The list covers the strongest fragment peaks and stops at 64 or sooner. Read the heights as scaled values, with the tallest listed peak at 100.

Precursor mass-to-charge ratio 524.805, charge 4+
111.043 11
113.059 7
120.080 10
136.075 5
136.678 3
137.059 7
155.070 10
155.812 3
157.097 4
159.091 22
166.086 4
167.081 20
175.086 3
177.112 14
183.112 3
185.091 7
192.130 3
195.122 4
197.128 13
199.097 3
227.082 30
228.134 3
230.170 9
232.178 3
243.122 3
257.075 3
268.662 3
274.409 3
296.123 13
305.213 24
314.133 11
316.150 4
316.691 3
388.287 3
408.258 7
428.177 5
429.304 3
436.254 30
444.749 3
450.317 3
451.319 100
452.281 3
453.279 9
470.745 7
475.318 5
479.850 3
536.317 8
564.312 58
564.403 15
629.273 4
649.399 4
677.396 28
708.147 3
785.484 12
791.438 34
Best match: (tmtpro)-MQLNPSEISDLIK(tmtpro) (near certain, 99%)
Elemental formula: C80[13C]14H160N18[15N]4O28S; Share of listed intensity explained: 62%; Cleavages seen: 6 of 12; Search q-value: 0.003; Neutral mass: 2095.191 Da; Stretches of unproven order: P5-L11
Annotated peaks: y1 = 451.319, b2 = 564.312, b4 = 791.438, b1 = 436.254, b3 = 677.396, whole tag = 305.213, internal PS-H2O = 167.081, y2 = 564.403, internal PSE-H2O = 296.123, internal PSE = 314.133, a2 = 536.317, internal PS = 185.091, a1 = 408.258, internal NPSE = 428.177, a3 = 649.399, internal ISD = 316.150, internal PS-CO = 157.097, internal PSEISD = 629.273, internal LN = 228.134

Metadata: Protease used: trypsin. Spectra from Orbitrap Exploris 480. Multiply charged fragments may be listed at their singly charged m/z, since the data were charge-deconvoluted.